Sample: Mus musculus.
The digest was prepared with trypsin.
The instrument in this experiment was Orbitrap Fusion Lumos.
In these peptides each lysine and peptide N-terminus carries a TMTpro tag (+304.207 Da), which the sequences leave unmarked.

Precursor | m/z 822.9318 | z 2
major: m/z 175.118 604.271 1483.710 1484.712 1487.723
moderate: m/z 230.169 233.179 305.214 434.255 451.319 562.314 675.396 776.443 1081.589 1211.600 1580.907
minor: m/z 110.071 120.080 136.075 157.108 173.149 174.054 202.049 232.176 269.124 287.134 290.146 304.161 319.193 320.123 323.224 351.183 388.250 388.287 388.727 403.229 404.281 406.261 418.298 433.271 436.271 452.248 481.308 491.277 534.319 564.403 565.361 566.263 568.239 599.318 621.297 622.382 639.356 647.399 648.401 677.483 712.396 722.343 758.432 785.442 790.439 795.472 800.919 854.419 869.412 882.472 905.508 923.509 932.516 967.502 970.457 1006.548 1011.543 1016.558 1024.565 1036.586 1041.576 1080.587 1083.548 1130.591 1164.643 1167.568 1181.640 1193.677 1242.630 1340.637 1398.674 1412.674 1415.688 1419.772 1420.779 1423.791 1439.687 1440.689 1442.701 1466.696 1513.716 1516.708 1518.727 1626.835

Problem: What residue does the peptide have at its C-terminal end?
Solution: Arginine, written R.

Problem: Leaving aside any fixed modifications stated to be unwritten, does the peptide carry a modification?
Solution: Affirmative: dioxidation on W8.

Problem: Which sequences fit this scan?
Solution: EGAITFTW[Dioxidation]VER (prob. 90%)

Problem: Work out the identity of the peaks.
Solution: {"120.080": "imm(F)", "157.108": "y(1)-H2O", "175.118": "y(1)", "287.134": "y(2)-NH3", "304.161": "y(2)", "305.214": "tag ion", "403.229": "y(3)", "406.261": "a(1)", "434.255": "b(1)", "491.277": "b(2)", "534.319": "a(3)", "562.314": "b(3)", "566.263": "int FTW[Dioxidation]V", "568.239": "int TFTW[Dioxidation]", "604.271": "y(4)-NH3", "621.297": "y(4)", "647.399": "a(4)", "675.396": "b(4)", "722.343": "y(5)", "758.432": "b(5)-H2O", "776.443": "b(5)", "869.412": "y(6)", "905.508": "b(6)-H2O", "923.509": "b(6)", "970.457": "y(7)", "1006.548": "b(7)-H2O", "1024.565": "b(7)", "1083.548": "y(8)", "1211.600": "y(10)", "1242.630": "b(8)"}

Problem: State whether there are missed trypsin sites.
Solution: No missed cleavages.

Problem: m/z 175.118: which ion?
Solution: The m/z 175.118 peak is y(1), meaning the last residue (R), charge 1+.

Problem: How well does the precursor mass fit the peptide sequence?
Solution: The m/z should be 822.9313 in theory, so the error is +0.7 ppm.